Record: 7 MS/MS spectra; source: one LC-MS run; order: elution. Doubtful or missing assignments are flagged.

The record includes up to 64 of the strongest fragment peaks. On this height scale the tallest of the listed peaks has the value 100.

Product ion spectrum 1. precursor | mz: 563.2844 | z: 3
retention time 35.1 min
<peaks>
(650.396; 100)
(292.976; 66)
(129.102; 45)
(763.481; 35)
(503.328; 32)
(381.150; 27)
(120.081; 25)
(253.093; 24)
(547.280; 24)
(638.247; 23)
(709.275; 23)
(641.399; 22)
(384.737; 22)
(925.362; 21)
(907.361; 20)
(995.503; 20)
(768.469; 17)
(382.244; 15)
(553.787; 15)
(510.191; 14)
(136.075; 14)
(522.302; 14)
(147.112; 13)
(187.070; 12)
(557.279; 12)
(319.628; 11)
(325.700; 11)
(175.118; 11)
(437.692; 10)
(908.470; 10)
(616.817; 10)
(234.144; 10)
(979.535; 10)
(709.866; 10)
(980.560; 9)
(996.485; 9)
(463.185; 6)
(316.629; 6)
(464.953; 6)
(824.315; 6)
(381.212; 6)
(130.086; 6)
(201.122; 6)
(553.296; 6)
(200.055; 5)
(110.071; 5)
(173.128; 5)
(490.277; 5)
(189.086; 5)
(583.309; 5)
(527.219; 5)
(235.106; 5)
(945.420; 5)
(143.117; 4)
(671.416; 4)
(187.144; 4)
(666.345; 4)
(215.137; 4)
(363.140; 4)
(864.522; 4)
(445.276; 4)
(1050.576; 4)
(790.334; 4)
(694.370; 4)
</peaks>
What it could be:
1) DHQEQAN[Deamidated]TIFSLRK [almost certain, 99%]
Organism: Homo sapiens | Observed mass: 1686.831 Da | Order taken from the database: D1-H2, S11-R13
Annotated peaks:
- imm(H), 110.071
- imm(F), 120.081
- y(1)-H2O, 129.102
- y(1)-NH3, 130.086
- y(1), 147.112
- int. SL-CO, 173.128
- int. AN[Deamidated], 187.070
- int. TI-CO, 187.144
- int. SL, 201.122
- int. TI, 215.137
- int. FS, 235.106
- b(2), 253.093
- b(5)++, 319.628
- y(5)++, 325.700
- b(3)-H2O, 363.140
- b(3), 381.150
- y(6)++, 382.244
- b(8)++, 463.185
- y(8)++, 490.277
- y(4), 503.328
- b(4), 510.191
- p-H2O+++, 557.279
- b(5), 638.247
- y(5), 650.396
- y(12)-NH3++, 709.866
- y(6), 763.481
- b(7), 824.315
- y(7), 864.522
- b(8)-H2O, 907.361
- b(8), 925.362
- y(9), 1050.576

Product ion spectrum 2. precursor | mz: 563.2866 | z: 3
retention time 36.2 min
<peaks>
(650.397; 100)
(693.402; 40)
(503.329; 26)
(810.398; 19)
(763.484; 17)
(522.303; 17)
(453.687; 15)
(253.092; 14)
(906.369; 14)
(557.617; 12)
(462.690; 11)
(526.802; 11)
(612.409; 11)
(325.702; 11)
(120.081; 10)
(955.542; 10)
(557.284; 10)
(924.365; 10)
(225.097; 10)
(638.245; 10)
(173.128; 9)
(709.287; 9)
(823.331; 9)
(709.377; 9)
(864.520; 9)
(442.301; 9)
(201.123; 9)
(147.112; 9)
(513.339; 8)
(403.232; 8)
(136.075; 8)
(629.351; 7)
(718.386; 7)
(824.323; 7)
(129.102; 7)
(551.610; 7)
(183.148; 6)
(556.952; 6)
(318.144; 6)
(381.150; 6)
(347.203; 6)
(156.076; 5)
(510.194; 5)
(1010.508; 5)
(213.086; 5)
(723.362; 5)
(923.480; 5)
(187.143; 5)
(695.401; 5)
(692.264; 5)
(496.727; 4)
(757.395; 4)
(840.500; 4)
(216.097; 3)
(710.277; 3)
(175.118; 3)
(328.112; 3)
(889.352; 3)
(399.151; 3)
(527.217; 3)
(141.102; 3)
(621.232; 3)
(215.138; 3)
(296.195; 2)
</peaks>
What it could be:
1) DHQEQANTIFSLRK via the M+1 peak [highly likely, 90%]
Organism: Homo sapiens | Observed mass: 1686.838 Da (M+1 peak) | Order taken from the database: D1-H2, S11-R13
Annotated peaks:
- imm(F), 120.081
- y(1)-H2O, 129.102
- y(1), 147.112
- int. SL-CO, 173.128
- int. TI-CO, 187.143
- int. SL, 201.123
- int. TI, 215.138
- int. NT, 216.097
- a(2), 225.097
- b(2), 253.092
- y(5)++, 325.702
- b(3), 381.150
- b(8)-H2O++, 453.687
- b(8)++, 462.690
- y(4), 503.329
- b(4), 510.194
- p-H2O+++, 556.952
- p-NH3+++, 557.284
- p-NH3+++ iso1, 557.617
- b(5)-NH3, 621.232
- b(5), 638.245
- y(5), 650.397
- b(6)-NH3, 692.264
- b(6), 709.287
- y(12)-NH3++, 709.377
- y(6), 763.484
- b(7), 823.331
- y(7), 864.520
- b(8)-H2O, 906.369
- b(8), 924.365

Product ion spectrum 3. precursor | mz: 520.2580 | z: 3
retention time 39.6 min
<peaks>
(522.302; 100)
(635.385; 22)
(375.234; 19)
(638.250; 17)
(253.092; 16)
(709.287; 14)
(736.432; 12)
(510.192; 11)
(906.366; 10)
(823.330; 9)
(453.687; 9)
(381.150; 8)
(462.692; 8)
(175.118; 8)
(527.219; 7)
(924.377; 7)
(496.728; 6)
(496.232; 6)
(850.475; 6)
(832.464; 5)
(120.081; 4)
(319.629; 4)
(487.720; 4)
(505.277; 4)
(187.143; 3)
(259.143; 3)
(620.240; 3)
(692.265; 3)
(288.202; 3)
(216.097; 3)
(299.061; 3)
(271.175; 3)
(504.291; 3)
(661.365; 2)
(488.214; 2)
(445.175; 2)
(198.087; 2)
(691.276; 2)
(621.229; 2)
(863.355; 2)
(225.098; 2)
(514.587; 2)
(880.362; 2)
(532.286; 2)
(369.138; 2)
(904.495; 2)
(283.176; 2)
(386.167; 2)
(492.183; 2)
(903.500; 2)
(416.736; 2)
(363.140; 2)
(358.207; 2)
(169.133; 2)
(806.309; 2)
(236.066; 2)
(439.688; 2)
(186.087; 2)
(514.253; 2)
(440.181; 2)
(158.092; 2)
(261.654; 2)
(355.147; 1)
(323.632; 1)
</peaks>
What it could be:
1) DHQEQANTIFSLR [almost certain, 99%]
Organism: Homo sapiens | Observed mass: 1557.752 Da | Order taken from the database: D1-H2
Annotated peaks:
- imm(F), 120.081
- y(1)-NH3, 158.092
- y(1), 175.118
- int. AN, 186.087
- int. NT-H2O, 198.087
- int. NT, 216.097
- a(2), 225.098
- b(2), 253.092
- y(4)++, 261.654
- y(2)-NH3, 271.175
- y(2), 288.202
- b(5)++, 319.629
- b(6)++, 355.147
- y(3)-NH3, 358.207
- b(3)-H2O, 363.140
- y(3), 375.234
- b(3), 381.150
- int. QEQ, 386.167
- y(7)-H2O++, 416.736
- b(8)-H2O++, 453.687
- b(8)++, 462.692
- b(4)-H2O, 492.183
- y(4)-H2O, 504.291
- y(4)-NH3, 505.277
- b(4), 510.192
- p-H2O+++, 514.253
- p-H2O+++ iso1, 514.587
- y(4), 522.302
- b(5)-H2O, 620.240
- b(5)-NH3, 621.229
- y(5), 635.385
- b(5), 638.250
- b(6)-H2O, 691.276
- b(6)-NH3, 692.265
- b(6), 709.287
- y(6), 736.432
- b(7)-NH3, 806.309
- b(7), 823.330
- y(7)-H2O, 832.464
- y(7), 850.475
- y(8)-H2O, 903.500
- b(8)-H2O, 906.366
- b(8), 924.377

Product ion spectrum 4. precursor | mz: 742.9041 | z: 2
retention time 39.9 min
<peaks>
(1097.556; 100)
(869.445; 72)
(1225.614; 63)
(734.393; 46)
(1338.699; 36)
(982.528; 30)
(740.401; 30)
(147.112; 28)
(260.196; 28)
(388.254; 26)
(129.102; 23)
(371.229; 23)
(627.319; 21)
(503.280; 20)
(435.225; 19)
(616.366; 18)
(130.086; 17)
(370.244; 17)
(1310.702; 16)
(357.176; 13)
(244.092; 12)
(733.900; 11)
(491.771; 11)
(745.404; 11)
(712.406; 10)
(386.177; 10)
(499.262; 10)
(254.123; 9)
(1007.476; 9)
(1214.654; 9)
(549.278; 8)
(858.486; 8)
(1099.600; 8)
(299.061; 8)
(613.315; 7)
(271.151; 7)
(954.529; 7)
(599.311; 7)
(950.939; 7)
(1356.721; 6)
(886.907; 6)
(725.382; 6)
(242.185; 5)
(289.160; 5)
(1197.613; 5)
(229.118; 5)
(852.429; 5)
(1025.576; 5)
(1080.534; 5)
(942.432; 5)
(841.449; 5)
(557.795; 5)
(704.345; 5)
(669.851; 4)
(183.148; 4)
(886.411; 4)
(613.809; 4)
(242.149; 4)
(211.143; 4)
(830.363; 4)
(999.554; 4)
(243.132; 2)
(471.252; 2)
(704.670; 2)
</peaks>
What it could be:
1) NRDLQLEIDQLK [almost certain, 99%]
Organism: Homo sapiens | Observed mass: 1483.794 Da | Order taken from the database: N1-R2
Annotated peaks:
- y(1)-H2O, 129.102
- y(1)-NH3, 130.086
- y(1), 147.112
- int. DL, 229.118
- int. LQ, 242.149
- y(2)-H2O, 242.185
- int. LE, 243.132
- int. DQ, 244.092
- b(2)-NH3, 254.123
- y(2), 260.196
- b(2), 271.151
- int. DLQ, 357.176
- y(3)-H2O, 370.244
- y(3)-NH3, 371.229
- b(3), 386.177
- y(3), 388.254
- b(7)++, 435.225
- b(8)++, 491.771
- b(4), 499.262
- y(4), 503.280
- b(9)++, 549.278
- b(10)++, 613.315
- y(5), 616.366
- b(5), 627.319
- b(11)++, 669.851
- a(6), 712.406
- p-H2O++, 733.900
- p-NH3++, 734.393
- b(6), 740.401
- y(6), 745.404
- a(7), 841.449
- y(7), 858.486
- b(7), 869.445
- a(8), 954.529
- b(8), 982.528
- b(9)-NH3, 1080.534
- b(9), 1097.556
- a(10), 1197.613
- y(10), 1214.654
- b(10), 1225.614
- a(11), 1310.702
- b(11), 1338.699

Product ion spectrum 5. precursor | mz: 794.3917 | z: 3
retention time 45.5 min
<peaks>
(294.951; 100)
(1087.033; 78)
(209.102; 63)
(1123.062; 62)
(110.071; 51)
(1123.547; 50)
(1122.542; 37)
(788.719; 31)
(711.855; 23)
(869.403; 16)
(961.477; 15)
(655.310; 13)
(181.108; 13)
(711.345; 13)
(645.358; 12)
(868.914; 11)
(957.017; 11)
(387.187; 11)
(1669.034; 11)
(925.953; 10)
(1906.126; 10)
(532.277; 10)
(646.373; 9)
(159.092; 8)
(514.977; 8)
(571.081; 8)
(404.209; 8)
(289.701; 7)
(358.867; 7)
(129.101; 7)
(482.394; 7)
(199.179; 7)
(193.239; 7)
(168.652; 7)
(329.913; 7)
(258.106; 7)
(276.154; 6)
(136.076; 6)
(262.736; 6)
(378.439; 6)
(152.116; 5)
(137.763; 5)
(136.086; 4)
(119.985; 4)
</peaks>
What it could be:
1) HAMEQ[Deamidated]RPSQELLWELQQEK [about even, 45%]
2) HAMEQRPSQ[Deamidated]ELLWELQQEK [about even, 45%]
The doubt is over which residue is modified.
Organism: Homo sapiens | Observed mass: 2380.153 Da
Annotated peaks under the best match:
- imm(H), 110.071
- y(1)-H2O, 129.101
- imm(W), 159.092
- a(2), 181.108
- b(2), 209.102
- int. QE, 258.106
- y(2), 276.154
- y(3)-NH3, 387.187
- y(3), 404.209
- y(4), 532.277
- y(5), 645.358
- b(12)++, 711.345
- p-NH3+++, 788.719
- b(14)++, 868.914
- y(17)++, 1087.033
- y(18)++, 1122.542

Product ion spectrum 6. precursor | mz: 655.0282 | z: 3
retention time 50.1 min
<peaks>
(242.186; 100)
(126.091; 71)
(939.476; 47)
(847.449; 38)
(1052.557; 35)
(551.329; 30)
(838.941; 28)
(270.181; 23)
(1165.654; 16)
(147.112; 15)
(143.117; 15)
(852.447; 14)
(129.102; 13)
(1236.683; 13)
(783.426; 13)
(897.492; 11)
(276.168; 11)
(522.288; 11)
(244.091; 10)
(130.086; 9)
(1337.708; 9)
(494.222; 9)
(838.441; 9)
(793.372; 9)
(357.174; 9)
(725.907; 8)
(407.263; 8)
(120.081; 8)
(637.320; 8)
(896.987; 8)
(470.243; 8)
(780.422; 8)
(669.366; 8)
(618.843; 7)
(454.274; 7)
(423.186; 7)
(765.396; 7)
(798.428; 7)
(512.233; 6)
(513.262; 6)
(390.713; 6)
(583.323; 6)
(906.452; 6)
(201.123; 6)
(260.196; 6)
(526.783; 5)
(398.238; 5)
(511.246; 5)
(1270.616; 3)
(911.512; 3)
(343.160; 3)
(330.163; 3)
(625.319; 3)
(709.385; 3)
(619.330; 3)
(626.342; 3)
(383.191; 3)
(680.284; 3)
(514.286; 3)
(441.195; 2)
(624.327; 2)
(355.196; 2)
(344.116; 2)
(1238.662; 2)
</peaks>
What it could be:
1) [Acetyl]-KVQDLTALLSSKDDFIK [highly likely, 95%]
Organism: Homo sapiens | Observed mass: 1962.063 Da | Order taken from the database: S11-K12
Annotated peaks:
- imm(F), 120.081
- y(1)-H2O, 129.102
- y(1)-NH3, 130.086
- a(1), 143.117
- y(1), 147.112
- int. LS, 201.123
- a(2), 242.186
- int. QD, 244.091
- y(2), 260.196
- b(2), 270.181
- int. DLT, 330.163
- int. VQD, 343.160
- b(6)-H2O++, 355.196
- int. QDL, 357.174
- b(7)-H2O++, 390.713
- b(3), 398.238
- y(3), 407.263
- y(8)++, 470.243
- b(4), 513.262
- y(4), 522.288
- y(9)++, 526.783
- y(10)++, 583.323
- y(11)++, 618.843
- b(5), 626.342
- y(5), 637.320
- y(12)++, 669.366
- b(6)-H2O, 709.385
- y(13)++, 725.907
- b(7)-H2O, 780.422
- y(14)++, 783.426
- b(7), 798.428
- y(15)-H2O++, 838.441
- y(15)-NH3++, 838.941
- y(15)++, 847.449
- y(7), 852.447
- y(16)++, 896.987
- y(16)++ iso1, 897.492
- b(8), 911.512
- y(8), 939.476
- y(9), 1052.557
- y(10), 1165.654
- y(11), 1236.683
- y(12), 1337.708

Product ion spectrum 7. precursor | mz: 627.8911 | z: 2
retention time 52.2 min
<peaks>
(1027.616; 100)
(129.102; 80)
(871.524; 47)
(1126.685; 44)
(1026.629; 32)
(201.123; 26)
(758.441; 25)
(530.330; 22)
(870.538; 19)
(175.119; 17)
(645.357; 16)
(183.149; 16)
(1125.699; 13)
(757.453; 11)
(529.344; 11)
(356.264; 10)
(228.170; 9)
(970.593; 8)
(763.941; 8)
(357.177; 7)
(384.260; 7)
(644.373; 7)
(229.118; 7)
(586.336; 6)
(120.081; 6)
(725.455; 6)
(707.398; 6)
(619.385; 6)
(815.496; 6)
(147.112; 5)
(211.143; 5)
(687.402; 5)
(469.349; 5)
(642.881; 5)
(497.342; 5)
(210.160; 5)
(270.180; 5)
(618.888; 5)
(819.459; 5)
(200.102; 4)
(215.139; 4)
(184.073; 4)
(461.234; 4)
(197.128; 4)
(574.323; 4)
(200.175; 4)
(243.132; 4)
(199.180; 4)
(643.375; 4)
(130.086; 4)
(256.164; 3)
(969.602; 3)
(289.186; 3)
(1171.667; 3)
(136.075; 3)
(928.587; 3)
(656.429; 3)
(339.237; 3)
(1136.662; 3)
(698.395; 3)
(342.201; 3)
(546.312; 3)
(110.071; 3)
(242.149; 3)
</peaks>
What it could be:
1) KVGVLLDILQ[Deamidated]R [almost certain, 99%]
Organism: Homo sapiens | Observed mass: 1253.768 Da | Order taken from the database: I8-Q10
Annotated peaks:
- y(1), 175.119
- a(2), 200.175
- int. LD-CO, 201.123
- b(2)-H2O, 210.160
- b(2)-NH3, 211.143
- int. LQ[Deamidated]-CO, 215.139
- b(2), 228.170
- int. LD, 229.118
- int. LQ[Deamidated], 243.132
- int. VGV, 256.164
- int. GVL, 270.180
- int. LLD, 342.201
- a(4), 356.264
- b(4), 384.260
- a(5), 469.349
- b(5), 497.342
- y(4), 530.330
- p-H2O++, 618.888
- p-NH3++, 619.385
- y(5), 645.357
- b(7), 725.455
- y(6), 758.441
- y(7), 871.524
- y(8), 970.593
- y(9), 1027.616
- y(10), 1126.685

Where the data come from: Sample origin: Homo sapiens. Protein digestion was performed with trypsin. Fragmentation by HCD.